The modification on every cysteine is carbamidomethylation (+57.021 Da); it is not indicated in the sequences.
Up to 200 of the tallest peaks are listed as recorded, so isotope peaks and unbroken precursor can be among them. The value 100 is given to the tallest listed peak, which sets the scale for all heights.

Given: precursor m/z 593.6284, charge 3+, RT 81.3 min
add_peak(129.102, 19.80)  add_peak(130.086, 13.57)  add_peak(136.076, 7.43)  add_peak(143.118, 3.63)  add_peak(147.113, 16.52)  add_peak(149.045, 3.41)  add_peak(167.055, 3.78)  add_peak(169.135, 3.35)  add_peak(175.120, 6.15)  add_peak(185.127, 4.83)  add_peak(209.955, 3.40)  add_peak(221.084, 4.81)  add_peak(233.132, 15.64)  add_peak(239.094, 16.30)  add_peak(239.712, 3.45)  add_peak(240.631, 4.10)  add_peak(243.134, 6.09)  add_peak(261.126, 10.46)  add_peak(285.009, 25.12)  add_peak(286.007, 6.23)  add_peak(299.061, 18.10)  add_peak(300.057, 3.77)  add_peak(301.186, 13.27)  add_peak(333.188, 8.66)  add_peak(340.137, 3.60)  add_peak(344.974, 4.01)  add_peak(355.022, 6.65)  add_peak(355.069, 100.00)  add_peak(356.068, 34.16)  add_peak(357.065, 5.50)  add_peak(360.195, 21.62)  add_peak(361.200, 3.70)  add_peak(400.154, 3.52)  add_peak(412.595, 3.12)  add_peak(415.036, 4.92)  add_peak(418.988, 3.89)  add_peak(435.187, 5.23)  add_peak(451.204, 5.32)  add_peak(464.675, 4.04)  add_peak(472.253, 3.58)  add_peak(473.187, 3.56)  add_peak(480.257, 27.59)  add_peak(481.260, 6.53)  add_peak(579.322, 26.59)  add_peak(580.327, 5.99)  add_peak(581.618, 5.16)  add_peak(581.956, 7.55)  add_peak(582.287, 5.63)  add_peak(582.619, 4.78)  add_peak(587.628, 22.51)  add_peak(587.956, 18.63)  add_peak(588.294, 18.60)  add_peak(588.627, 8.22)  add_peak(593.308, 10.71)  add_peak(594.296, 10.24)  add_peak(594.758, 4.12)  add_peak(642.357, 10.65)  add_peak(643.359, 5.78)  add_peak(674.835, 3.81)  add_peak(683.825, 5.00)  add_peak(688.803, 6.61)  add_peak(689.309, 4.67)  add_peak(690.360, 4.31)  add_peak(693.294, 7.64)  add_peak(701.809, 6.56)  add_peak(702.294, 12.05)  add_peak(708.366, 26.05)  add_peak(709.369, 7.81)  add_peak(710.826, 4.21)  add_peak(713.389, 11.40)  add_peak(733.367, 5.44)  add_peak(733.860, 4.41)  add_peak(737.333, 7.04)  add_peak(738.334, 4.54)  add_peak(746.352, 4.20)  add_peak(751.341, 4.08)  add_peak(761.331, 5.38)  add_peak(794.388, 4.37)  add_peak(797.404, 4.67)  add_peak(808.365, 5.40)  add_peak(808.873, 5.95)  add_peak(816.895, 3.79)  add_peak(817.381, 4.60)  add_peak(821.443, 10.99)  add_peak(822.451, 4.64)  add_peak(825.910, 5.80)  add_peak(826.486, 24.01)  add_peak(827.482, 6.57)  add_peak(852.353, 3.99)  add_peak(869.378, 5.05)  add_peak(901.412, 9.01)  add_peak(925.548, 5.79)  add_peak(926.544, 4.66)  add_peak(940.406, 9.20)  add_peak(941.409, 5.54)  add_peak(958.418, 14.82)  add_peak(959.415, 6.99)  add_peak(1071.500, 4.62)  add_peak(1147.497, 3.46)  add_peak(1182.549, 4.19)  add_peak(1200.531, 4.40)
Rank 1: EGNERAETALEVFASR
ID confidence: 0.90
Calculated mass: 1777.8595 Da
Precursor error: +2.2 ppm
Bonds covered: 6 of 15
Species: Bacillus atrophaeus
Measured neutral mass: 1777.863 Da
Matched peaks: 175.120 y1, 240.631 y4^2+, 333.188 y3, 435.187 b8-18^2+, 480.257 y4, 481.260 y4 13C, 579.322 y5, 580.327 y5 13C, 587.628 prec-18^3+, 690.360 y6-18, 708.366 y6, 709.369 y6 13C, 816.895 y15-17^2+, 821.443 y7, 822.451 y7 13C, 869.378 b8-18, 940.406 b9-18, 941.409 b9-18 13C, 958.418 b9, 959.415 b9 13C, 1071.500 b10, 1182.549 b11-18, 1200.531 b11

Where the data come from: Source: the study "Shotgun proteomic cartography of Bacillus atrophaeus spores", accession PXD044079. The sample was prepared from Bacillus atrophaeus ATCC 9372. Sample details: strain: ATCC 9372; material: spores; extract: SDS-PAGE single band, trypsin digest. The digesting enzyme was trypsin. Source instrument: Q Exactive HF.